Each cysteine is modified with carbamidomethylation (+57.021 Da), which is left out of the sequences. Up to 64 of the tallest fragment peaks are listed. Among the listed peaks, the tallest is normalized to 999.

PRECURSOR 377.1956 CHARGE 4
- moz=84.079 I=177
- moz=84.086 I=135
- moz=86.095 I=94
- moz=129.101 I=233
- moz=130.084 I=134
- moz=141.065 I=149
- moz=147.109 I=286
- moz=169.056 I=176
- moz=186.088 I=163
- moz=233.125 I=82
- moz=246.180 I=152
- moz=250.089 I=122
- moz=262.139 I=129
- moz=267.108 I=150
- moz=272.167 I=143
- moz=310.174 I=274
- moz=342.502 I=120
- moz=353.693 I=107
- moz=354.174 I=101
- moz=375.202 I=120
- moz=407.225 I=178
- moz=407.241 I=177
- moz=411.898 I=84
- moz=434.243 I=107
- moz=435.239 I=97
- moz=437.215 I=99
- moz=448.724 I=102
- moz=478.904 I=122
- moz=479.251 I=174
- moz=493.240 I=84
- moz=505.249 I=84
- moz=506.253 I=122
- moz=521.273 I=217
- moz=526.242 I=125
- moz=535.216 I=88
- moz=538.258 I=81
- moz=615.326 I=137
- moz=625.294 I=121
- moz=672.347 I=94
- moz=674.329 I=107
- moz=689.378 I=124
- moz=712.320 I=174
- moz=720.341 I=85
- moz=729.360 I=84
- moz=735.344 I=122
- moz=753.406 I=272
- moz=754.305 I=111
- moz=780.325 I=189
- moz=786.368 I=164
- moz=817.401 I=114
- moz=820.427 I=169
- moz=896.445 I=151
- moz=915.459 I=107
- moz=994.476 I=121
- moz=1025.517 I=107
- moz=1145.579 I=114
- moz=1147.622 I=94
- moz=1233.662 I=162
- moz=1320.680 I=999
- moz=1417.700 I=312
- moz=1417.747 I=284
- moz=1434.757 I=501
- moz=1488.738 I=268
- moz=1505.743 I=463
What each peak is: 310.174: y2 +YK, 407.225: y3 +P, 521.273: y4 +N, 353.693: y6(2+) +GK, 1233.662: y10, 411.898: y10(3+), 1320.680: y11 +S, 1434.757: y12 +N, 186.088: b2 +AN, 129.101: y1-H2O, 130.084: y1-NH3, 1417.700: y12-NH3, 86.095: imm(L/I)
Top hit: ANSLREEGKNPYK
Chance of being right: 99%
Elemental formula: C64H104N20O22; Monoisotopic mass: 1504.7634 Da; Error: -6.7 ppm; Explained intensity: 32%; Backbone bonds with an ion: 7 of 12; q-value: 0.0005; From protein: Lysine--tRNA ligase (lysS, Q9ZMP8); Position in protein: 14-26; Taxon: Helicobacter pylori; Observed mass: 1504.753 Da

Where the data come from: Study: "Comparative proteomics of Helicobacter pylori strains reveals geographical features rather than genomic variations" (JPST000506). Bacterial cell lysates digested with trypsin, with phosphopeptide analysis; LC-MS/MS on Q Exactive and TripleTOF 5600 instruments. Experimental condition: organism: Helicobacter pylori. The proteins had been digested by trypsin.